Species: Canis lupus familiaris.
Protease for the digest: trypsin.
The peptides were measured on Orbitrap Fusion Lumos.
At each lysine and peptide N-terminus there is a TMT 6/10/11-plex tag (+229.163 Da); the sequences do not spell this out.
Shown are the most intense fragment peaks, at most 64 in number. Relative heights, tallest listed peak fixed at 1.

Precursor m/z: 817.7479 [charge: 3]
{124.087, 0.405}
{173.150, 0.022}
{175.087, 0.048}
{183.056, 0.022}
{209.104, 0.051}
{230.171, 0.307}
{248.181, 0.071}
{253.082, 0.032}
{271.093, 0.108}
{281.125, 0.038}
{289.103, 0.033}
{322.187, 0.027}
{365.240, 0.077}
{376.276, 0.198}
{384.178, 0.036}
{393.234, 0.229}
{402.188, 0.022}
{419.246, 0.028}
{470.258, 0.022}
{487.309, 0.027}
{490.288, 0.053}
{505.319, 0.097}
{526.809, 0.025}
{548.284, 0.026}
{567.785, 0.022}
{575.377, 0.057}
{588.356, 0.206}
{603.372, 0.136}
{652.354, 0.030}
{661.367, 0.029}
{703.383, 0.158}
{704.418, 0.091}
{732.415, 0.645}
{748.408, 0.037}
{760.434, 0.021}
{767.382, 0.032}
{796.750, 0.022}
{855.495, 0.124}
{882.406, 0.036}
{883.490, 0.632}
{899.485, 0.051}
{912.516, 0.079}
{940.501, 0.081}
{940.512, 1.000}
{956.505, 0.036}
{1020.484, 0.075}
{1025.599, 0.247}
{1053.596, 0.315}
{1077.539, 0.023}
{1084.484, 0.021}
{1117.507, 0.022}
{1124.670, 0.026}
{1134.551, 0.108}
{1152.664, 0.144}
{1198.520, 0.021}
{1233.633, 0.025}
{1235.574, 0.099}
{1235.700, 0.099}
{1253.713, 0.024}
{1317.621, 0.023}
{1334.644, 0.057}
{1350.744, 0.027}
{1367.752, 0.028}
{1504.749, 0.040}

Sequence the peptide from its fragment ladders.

The precursor has m/z 817.7479 and charge 3+, which gives a neutral mass of 2450.222 Da.

y series | from C-terminus | start H2O + H+ (19.018):
y1 376.276: +357.258 = K(+229.16)
y2 505.319: +129.043 = E
y3 652.354: +147.035 = M(+15.99)
y4 767.382: +115.028 = D
y5 882.406: +115.024 = D
y 1084.484: +202.078 = possibly A + M, or C + V, or D + S, or T + T
y 1198.520: +114.036 = N
The whole peptide (MH+) lies 1252.71 above the last y ion, matching a gap that this step does not resolve

b ladder, starting at 1.007 for a proton, read from the N-terminus:
b1 393.234: +392.227 = Y with the terminal +229.16
b2 490.288: +97.054 = P
b3 603.372: +113.084 = L/I
b4 732.415: +129.043 = E
b 1152.664: +420.249 = a gap that this step does not resolve
b 1253.713: +101.049 = T
b 1367.752: +114.039 = N

Putting the steps together: YPLE<420.249>TN<202.078>DDM[Oxidation]EK. This is not a full sequence. L is written for L/I.

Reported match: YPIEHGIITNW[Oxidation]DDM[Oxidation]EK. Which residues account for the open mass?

HGII accounts for the 420.249 gap (calc. 420.249).
W[Oxidation] accounts for the 202.078 gap (calc. 202.074).
Peptide mass: 2450.219 Da (calculated).

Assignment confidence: very likely, 90%
Matched peaks: 732.415: b4 | 230.171: whole tag | 393.234: b1 | 588.356: y3-CH4SO | 376.276: y1 | 703.383: y4-CH4SO | 1152.664: b8 | 603.372: b3 | 1235.700: b9-H2O | 1235.574: y8-CH4SO | 505.319: y2 | 704.418: a4 | 365.240: a1 | 1020.484: y6-CH4SO | 575.377: a3 | 490.288: b2 | 882.406: y5 | 767.382: y4 | 652.354: y3 | 1367.752: b10 | 487.309: y2-H2O | 1124.670: a8 | 1253.713: b9 | 1198.520: y7 | 1084.484: y6